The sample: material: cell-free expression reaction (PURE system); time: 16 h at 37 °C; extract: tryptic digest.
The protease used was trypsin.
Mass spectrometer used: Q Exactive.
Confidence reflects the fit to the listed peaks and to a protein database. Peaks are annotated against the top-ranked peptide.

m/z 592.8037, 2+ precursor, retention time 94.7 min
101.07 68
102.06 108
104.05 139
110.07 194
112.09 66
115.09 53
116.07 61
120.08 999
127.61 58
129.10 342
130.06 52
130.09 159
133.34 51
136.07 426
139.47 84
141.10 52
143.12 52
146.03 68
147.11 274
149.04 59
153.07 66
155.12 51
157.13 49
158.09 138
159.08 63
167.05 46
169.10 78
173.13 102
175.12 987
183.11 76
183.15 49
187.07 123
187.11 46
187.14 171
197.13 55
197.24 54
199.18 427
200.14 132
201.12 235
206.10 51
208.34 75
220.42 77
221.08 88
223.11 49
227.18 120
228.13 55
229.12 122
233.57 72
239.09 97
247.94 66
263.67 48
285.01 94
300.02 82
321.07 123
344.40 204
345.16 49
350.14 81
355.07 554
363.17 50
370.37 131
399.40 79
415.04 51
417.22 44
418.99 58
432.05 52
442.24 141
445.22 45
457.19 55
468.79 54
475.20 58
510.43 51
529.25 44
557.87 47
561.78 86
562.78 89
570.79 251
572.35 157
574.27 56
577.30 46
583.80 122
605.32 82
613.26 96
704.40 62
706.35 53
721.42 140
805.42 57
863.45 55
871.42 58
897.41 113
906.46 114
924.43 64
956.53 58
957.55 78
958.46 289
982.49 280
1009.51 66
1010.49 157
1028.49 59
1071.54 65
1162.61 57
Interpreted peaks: -
Possible sequences: none found
Observed mass: 1183.593 Da